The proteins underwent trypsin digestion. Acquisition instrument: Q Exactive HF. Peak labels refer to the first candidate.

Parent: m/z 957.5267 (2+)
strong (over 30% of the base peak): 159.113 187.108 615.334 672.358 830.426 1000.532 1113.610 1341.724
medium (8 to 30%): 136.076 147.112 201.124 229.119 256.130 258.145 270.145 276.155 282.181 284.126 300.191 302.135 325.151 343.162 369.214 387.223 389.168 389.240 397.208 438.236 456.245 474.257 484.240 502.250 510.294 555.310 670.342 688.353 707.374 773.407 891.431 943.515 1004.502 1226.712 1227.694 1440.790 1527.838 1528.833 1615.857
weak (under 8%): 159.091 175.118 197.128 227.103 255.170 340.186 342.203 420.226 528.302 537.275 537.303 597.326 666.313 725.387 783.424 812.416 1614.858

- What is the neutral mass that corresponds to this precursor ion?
  1913.039 Da, obtained as 2 × (m/z − 1.00728).

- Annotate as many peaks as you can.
  147.112 is y1 | 276.155 is y2 | 389.240 is y3 | 615.334 is y5 | 672.358 is y6 | 773.407 is y7 | 830.426 is y8 | 943.515 is y9 | 1000.532 is y10 | 1113.610 is y11 | 1226.712 is y12 | 1341.724 is y13 | 1440.790 is y14 | 1527.838 is y15 | 1614.858 is y16 | 187.108 is b2 | 300.191 is b3 | 387.223 is b4 | 474.257 is b5 | 688.353 is b7 | 258.145 is y2-H2O | 597.326 is y5-H2O | 812.416 is y8-H2O | 282.181 is b3-H2O | 369.214 is b4-H2O | 456.245 is b5-H2O | 555.310 is b6-H2O | 670.342 is b7-H2O | 783.424 is b8-H2O | 159.113 is a2 | 201.124 is int. LS | 227.103 is int. PE | 229.119 is int. DI | 256.130 is int. TGP | 284.126 is int. GPE | 302.135 is int. SVD | 340.186 is int. PEL | 342.203 is int. DII | 389.168 is int. SSVD | 397.208 is int. GPEL | 1528.833 is y15 iso1 | 1615.857 is y16 iso1

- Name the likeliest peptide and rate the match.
  SVLSSVDIIGLGTGPELEK
Est. probability: 99%

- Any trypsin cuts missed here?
  It has none.

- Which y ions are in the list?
  y1, y2, y3, y5, y6, y7, y8, y9, y10, y11, y12, y13, y14, y15 and y16.